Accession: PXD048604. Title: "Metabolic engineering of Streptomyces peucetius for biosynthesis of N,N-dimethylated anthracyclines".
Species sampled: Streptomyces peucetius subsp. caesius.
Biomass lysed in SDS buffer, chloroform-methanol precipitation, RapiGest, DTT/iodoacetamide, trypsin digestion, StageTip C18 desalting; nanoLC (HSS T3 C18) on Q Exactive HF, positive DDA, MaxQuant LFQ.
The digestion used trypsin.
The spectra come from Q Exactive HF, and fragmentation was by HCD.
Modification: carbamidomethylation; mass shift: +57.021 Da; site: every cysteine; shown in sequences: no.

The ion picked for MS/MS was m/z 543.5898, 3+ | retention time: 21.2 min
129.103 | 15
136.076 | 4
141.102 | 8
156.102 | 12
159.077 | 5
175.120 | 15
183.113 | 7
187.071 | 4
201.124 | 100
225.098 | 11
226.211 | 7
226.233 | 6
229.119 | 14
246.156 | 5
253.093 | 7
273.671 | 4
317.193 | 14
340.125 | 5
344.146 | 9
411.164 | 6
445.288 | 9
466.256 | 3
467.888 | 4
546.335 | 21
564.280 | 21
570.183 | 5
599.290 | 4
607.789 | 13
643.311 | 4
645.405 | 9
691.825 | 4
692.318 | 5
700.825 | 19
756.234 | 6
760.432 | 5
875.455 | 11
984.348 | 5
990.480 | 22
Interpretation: DIDASHDDDVTKAAR
Confidence: 99%
Modified residues: none | Formula: C65H105N21O28 | Precursor mass error: +2.3 ppm | Species: Streptomyces peucetius | Measured neutral mass: 1627.748 Da
Peak identities:
  175.120 y1
  246.156 y2
  317.193 y3
  445.288 y4
  546.335 y5
  273.671 y5++
  645.405 y6
  760.432 y7
  875.455 y8
  990.480 y9
  564.280 y10++
  607.789 y11++
  643.311 y12++
  700.825 y13++
  229.119 b2
  344.146 b3
  984.348 b9
  691.825 y13-H2O++
  201.124 a2
  159.077 int. AS
  187.071 int. DA
  225.098 int. SH
  253.093 int. HD
  340.125 int. SHD
  411.164 int. DASH